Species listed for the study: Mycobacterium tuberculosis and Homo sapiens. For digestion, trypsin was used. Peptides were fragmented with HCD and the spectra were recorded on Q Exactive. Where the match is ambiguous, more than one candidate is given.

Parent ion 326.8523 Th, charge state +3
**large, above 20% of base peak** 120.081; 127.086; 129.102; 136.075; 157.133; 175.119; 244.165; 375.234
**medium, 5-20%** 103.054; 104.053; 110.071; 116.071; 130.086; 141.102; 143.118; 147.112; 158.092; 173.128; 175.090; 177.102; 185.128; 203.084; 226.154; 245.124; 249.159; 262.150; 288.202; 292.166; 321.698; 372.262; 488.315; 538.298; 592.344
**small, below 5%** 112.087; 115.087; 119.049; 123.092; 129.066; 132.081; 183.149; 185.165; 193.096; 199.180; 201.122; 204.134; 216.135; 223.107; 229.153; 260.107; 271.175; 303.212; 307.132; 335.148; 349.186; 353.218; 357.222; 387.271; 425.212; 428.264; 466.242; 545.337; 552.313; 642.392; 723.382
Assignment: ALAMGYKPK
P(correct): 99%
PTMs: none
Formula: C45H75N11O11S
Calculated monoisotopic mass: 977.5368 Da
Mass error: -1.8 ppm
Share of listed intensity explained: 43%
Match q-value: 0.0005
Source protein: Trifunctional enzyme subunit beta, mitochondrial (HADHB, P55084)
Observed mass: 977.535 Da
Order not shown by the fragments: A1-L2, G5-Y6
Explained peaks:
| m/z | ion |
|---|---|
| 129.102 | y1-18 |
| 136.075 | immonium Y |
| 157.133 | a2 |
| 244.165 | y2 |
| 592.344 | y5 |
| 147.112 | y1 |
| 104.053 | immonium M |
| 130.086 | y1-17 |
| 226.154 | y2-18 |
| 185.128 | b2 |
| 372.262 | y3 |
| 260.107 | int AMG |
| 723.382 | y6 |
| 349.186 | int GYK |